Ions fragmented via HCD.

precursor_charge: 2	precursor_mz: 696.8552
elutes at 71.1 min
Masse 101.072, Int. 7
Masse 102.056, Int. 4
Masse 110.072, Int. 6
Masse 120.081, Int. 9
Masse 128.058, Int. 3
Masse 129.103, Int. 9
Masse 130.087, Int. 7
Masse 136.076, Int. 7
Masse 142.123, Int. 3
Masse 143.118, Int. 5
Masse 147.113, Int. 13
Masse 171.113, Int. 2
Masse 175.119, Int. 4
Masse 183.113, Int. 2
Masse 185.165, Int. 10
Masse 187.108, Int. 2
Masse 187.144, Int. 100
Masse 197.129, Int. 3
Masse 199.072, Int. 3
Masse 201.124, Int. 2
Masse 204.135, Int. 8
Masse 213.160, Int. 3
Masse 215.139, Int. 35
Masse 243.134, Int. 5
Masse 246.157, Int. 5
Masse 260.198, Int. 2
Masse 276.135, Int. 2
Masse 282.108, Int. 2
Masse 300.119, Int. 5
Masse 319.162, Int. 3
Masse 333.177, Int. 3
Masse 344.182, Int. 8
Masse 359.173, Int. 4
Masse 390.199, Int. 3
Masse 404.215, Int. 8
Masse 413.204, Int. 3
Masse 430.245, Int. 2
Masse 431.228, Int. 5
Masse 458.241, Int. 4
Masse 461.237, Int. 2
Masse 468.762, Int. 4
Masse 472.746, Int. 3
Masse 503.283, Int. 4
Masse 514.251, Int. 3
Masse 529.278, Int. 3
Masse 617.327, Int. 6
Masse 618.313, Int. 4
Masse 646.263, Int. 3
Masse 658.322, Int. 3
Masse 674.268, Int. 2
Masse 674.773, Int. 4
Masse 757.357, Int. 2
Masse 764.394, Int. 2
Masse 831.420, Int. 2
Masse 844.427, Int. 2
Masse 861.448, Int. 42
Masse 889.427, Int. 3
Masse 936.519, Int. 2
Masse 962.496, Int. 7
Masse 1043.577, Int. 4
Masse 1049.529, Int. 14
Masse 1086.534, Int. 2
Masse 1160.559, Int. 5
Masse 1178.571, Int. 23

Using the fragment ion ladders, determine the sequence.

Precursor neutral mass is 1391.696 Da (m/z 696.8552, charge state 2+).

The y-ion series, read from the C-terminus, with a start of 19.018 (water plus a proton):
y1 147.113: +128.095 = K
y2 204.135: +57.022 = G
y3 333.177: +129.042 = E
y4 404.215: +71.038 = A
y5 503.283: +99.068 = V
y6 617.327: +114.044 = N
y7 764.394: +147.067 = F
y8 861.448: +97.054 = P
y9 962.496: +101.048 = T
y10 1049.529: +87.033 = S
y11 1178.571: +129.042 = E
Interval from the last y ion to the full peptide (MH+): 214.13 = a gap consistent with L/I + T

The b ladder begins at 1.007 (a proton) and is read from the N-terminus:
b2 215.139: +214.132 = a gap consistent with L/I + T
b3 344.182: +129.043 = E

From these steps alone: [214.132 Da]ESTPFNVAEGK.

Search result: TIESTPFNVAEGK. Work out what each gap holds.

Gap 214.132 -> TI (214.132)
Its calculated mass is 1391.693 Da, and the precursor gives 1391.696.

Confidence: almost certain
Identified fragments:
m/z 102.056: imm. E
m/z 120.081: imm. F
m/z 129.103: y1-H2O
m/z 130.087: y1-NH3
m/z 143.118: internal-VA-CO
m/z 147.113: y1
m/z 171.113: internal-VA
m/z 187.108: y2-NH3
m/z 187.144: a2
m/z 197.129: b2-H2O
m/z 204.135: y2
m/z 215.139: b2
m/z 243.134: internal-IE
m/z 333.177: y3
m/z 344.182: b3
m/z 359.173: internal-PFN
m/z 404.215: y4
m/z 413.204: b4-H2O
m/z 431.228: y8 2+
m/z 458.241: internal-PFNV
m/z 472.746: y9-H2O 2+
m/z 503.283: y5
m/z 514.251: b5-H2O
m/z 529.278: internal-PFNVA
m/z 617.327: y6
m/z 658.322: internal-PFNVAE
m/z 764.394: y7
m/z 844.427: y8-NH3
m/z 861.448: y8
m/z 962.496: y9
m/z 1049.529: y10
m/z 1160.559: y11-H2O
m/z 1178.571: y11